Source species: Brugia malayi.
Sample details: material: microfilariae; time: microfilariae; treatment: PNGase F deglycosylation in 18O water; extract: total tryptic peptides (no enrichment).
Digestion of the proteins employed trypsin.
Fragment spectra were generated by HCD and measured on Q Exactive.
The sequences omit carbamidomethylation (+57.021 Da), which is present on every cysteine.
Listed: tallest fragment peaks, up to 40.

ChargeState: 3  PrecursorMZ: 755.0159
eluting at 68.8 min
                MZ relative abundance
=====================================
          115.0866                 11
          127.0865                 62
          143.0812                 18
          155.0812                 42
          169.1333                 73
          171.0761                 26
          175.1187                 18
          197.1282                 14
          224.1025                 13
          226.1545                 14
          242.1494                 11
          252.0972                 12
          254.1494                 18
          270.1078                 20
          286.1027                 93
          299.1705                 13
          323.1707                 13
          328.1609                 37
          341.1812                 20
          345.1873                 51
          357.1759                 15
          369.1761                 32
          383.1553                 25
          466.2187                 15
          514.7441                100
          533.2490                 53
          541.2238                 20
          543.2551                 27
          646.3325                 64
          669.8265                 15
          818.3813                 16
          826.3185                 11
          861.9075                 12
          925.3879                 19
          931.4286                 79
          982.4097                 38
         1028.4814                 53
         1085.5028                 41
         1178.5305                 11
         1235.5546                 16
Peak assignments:
  514.7441 y10²⁺
  286.1027 internal GDP(+15.99)
  931.4286 y9
  169.1333 internal PV-CO
  646.3325 y6
  127.0865 internal GP-CO
  1028.4814 y10
  533.2490 y5
  345.1873 y3
  155.0812 internal GP
  1085.5028 y11
  982.4097 b11
  328.1609 y3-NH3
  369.1761 b4
  543.2551 y11²⁺
  171.0761 internal P(+15.99)G
  383.1553 internal PP(+15.99)GD
  270.1078 b3
  341.1812 a4
  541.2238 b6
  925.3879 b10
  254.1494 internal GPV
  143.0812 internal P(+15.99)G-CO
  175.1187 y1
  818.3813 y8
  1235.5546 b14
  466.2187 y9²⁺
  669.8265 y14²⁺
  197.1282 internal PV
  861.9075 y18²⁺
  252.0972 b3-H2O
  826.3185 b9
  1178.5305 b13
Possible sequences:
- DGPVGDP(+15.99)GDVGPVGPP(+15.99)GDIGMP(+15.99)GR, 0.70
- something unlisted, 0.30
Observed mass: 2262.026 Da